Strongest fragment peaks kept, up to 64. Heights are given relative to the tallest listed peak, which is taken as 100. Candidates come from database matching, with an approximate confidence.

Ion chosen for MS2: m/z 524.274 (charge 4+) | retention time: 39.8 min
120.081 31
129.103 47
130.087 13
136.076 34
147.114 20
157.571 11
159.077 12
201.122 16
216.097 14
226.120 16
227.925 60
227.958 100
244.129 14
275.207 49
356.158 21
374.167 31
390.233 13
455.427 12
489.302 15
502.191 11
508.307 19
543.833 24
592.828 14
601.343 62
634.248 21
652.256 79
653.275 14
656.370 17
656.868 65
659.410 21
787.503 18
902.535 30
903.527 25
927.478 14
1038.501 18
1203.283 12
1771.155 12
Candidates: {"TGSQYDIQDAIDKGLVDKK": "confident"}
PTMs: none
Molecular formula: C90H148N24O33
Backbone bonds with an ion: 13 of 18
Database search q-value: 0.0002
Residues the ladder does not order: T1-G2, S3-Q4, Y5-D6, I7-Q8, G14-L15
Ions assigned:
129.103 y1-H2O
130.087 y1-NH3
136.076 immonium Y
147.114 y1
159.077 b2
216.097 int(SQ)
244.129 int(DK)
275.207 y2
356.158 b4-H2O
374.167 b4
390.233 y3
489.302 y4
508.307 y9^2
543.833 y10^2
592.828 y11-NH3^2
601.343 y11^2
634.248 b6-H2O
652.256 b6
656.370 y12-H2O^2
656.868 y12-NH3^2
659.410 y6
787.503 y7
902.535 y8

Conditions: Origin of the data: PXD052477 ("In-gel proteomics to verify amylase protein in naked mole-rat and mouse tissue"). Species listed for the study: Mus musculus and Heterocephalus glaber. Sample details: extract: in-gel tryptic digest. Enzyme: trypsin. MS instrument: Orbitrap Exploris 480 | fragmentation: HCD.